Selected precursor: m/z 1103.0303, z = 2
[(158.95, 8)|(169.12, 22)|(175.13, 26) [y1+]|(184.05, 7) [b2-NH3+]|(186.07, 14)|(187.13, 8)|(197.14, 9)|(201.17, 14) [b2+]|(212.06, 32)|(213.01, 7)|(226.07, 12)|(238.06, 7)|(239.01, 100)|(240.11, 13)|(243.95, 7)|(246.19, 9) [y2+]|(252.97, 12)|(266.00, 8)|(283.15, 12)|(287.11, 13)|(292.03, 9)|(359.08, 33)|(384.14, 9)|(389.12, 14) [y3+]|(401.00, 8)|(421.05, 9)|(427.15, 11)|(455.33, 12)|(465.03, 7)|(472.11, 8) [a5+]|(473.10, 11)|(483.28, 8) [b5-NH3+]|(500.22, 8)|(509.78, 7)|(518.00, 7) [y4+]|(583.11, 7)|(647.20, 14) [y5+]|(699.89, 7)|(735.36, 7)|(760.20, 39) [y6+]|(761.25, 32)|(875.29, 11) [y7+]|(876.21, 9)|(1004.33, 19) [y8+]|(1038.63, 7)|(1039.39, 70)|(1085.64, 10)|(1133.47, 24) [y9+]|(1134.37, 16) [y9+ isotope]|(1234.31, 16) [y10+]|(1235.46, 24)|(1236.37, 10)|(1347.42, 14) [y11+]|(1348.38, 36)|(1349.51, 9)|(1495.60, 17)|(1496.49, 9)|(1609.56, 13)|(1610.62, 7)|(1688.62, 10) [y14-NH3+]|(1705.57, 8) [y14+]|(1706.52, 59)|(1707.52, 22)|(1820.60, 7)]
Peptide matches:
1) VTGQNPNFLTEEDIEEE(me)AR (likely, 80%)
2) VTGQNPNFLTEEDIEE(me)EAR (long shot, 5%)
The site of the modification is ambiguous.
Protein match: Uncharacterized protein ORF126 (ORF126, F1D1E9) | Measured neutral mass: 2204.046 Da

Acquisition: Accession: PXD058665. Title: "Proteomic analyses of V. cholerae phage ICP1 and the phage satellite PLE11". Species listed for the study: Vibrio cholerae O1 biovar El Tor str. N16961 and Vibrio phage ICP1_2006_E. Sample conditions: strain: ICP1_2006_Dha_E deltaCRISPR deltacas2-3; material: purified ICP1 virions; genotype: PLE-negative host; treatment: infection with ICP1_2006_Dha_E deltaCRISPR deltacas2-3 at MOI 2.5. The peptides come from proteins digested with trypsin. Setup: Orbitrap Fusion Lumos, HCD. Fragment m/z values are accurate only to about 0.5.